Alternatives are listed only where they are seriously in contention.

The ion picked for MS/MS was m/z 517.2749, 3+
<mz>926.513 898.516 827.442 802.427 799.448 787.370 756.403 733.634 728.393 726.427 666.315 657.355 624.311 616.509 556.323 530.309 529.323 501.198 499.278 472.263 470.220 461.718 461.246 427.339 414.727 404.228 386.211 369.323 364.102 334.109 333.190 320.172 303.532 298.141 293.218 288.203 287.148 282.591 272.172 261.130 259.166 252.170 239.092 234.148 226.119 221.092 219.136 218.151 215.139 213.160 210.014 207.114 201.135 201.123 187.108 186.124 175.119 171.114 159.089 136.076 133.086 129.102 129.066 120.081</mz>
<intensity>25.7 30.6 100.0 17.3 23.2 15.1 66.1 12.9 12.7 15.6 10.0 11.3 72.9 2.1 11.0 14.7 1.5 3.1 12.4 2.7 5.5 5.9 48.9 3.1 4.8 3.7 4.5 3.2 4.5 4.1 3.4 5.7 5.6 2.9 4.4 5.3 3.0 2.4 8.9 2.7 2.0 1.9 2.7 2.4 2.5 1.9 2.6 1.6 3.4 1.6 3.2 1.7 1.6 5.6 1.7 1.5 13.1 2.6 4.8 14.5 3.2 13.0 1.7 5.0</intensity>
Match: YRPLPEAVYGAASR
Chance of being right: 0.99
Chemical formula: C70H108N20O20; Monoisotopic mass: 1548.8049 Da; Bonds covered: 9 of 13; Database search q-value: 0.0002; Taxon: Chlamydomonas reinhardtii; Measured neutral mass: 1548.803 Da; Residues whose order the peaks leave open: Y1-R2, P3-L4, P5-E6, A12-S13
Ions assigned: 827.442 = b7; 624.311 = y6; 756.403 = b6; 461.246 = y5; 898.516 = a8; 926.513 = b8; 799.448 = a7; 530.309 = b4; 136.076 = imm. Y; 175.119 = y1; 320.172 = b2; 386.211 = y4-H2O; 404.228 = y4; 333.190 = y3; 298.141 = int. PEA; 171.114 = int. AV; 221.092 = int. YG; 129.066 = int. GA

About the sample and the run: Biological source: Chlamydomonas reinhardtii. Sample conditions: material: cells, membrane-enriched pellet; treatment: UV-B; time: 16 h; medium: High Salt Medium. Cleaved with trypsin. The mass spectrometer used for acquisition was Q Exactive HF.